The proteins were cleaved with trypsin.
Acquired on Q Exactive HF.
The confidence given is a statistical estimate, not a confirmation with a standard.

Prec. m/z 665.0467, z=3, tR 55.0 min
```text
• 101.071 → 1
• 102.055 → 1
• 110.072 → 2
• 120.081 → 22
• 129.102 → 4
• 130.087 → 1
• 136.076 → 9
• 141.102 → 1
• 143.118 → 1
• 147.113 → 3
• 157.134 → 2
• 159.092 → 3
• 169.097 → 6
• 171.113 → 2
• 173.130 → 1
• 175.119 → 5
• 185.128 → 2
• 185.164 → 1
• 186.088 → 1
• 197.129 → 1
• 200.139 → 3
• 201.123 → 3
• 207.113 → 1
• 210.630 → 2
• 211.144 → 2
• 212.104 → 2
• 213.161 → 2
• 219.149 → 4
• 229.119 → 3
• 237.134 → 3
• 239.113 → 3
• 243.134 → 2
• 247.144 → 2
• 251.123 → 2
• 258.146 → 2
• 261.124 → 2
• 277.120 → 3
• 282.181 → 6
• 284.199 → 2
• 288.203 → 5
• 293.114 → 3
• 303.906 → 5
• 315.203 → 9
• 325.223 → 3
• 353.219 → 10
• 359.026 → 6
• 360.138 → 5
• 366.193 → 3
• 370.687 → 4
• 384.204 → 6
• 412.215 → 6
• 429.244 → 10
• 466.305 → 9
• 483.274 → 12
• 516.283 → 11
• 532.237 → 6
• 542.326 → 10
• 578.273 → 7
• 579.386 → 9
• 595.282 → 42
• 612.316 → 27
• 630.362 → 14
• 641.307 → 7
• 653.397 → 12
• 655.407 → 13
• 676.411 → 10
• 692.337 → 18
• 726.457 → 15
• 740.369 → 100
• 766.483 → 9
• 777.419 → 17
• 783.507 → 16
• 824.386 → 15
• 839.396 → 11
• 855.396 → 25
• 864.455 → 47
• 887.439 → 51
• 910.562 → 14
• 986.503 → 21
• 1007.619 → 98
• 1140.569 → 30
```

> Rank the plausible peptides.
{"HVFVEQFVPAIAILNPAK": "99%"}

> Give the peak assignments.
b(6)	740.369
y(10)	1007.619
b(7)	887.439
b(5)	612.316
imm. F	120.081
b(8)	986.503
y(7)	726.457
y(9)	910.562
y(6)	655.407
b(4)	483.274
int PAIA	353.219
y(5)	542.326
y(4)	429.244
int PAIAIL	579.386
y(3)	315.203
int PAIAI	466.305
b(3)	384.204
int PAI	282.181
int PA	169.097
y(4)-17	412.215
y(1)-18	129.102
int VF-28	219.149
b(6)^2	370.687
b(3)-18	366.193
b(2)	237.134
y(1)	147.113
int VE	229.119
y(2)-18	200.139
y(2)-17	201.123
int AI	185.128
imm. H	110.072
int VF	247.144
int AI-28	157.134
int NP	212.104
int VP	197.129
int PA-28	141.102
y(1)-17	130.087
imm. E	102.055
imm. Q	101.071

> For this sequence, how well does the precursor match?
By calculation the m/z is 665.0472, which means an error of -0.7 ppm.

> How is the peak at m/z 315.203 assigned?
Ion y(3) is the peak at m/z 315.203: the last 3 residues (PAK), charge 1+.